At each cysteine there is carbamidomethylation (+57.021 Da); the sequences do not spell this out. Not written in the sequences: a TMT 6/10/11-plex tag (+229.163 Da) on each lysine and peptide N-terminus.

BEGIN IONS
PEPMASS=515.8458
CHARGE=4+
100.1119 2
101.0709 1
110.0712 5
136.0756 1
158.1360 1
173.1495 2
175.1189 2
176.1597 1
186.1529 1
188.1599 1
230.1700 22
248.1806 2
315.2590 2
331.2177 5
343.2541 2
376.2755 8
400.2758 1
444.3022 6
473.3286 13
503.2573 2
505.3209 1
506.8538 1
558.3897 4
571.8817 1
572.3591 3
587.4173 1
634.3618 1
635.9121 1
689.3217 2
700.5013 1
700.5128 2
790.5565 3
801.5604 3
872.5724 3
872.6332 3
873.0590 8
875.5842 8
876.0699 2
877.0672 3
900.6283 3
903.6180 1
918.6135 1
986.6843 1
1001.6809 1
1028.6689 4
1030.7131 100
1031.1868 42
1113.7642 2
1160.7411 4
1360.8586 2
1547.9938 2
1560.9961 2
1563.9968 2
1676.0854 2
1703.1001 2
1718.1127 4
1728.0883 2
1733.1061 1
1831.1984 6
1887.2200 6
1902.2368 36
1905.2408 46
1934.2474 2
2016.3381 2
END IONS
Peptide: IKTVELQGKK (confidence 90%)
Modifications: only the fixed ones | Matched intensity: 16% | Backbone bonds with an ion: 7 of 9 | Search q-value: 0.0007 | Protein: Ras-related protein Rab-10 (RAB10, P61026) | Measured neutral mass: 2059.354 Da | Order not fixed by the main ion series: E5-L6, G8-K9
Fragment ions: 101.0709 = Imm-Q, 230.1700 = whole tag, 315.2590 = a_1, 343.2541 = b_1, 376.2755 = y_1, 571.8817 = b_6^2, 572.3591 = y_6-17^2, 635.9121 = b_7^2, 700.5128 = b_2, 790.5565 = y_3, 801.5604 = b_3, 872.6332 = a_4, 900.6283 = b_4, 918.6135 = y_4, 1160.7411 = y_6, 1360.8586 = y_8, 1718.1127 = y_9

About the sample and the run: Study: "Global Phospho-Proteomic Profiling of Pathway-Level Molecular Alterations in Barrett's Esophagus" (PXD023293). The sample derives from Homo sapiens. Experimental condition: material: esophageal biopsy; multiplexed: Barrett's esophagus, paired adjacent normal and non-Barrett's control biopsies. Protein cleavage by trypsin. Data acquired on Q Exactive HF-X. The software merged each recognised isotope cluster into one peak at charge 1.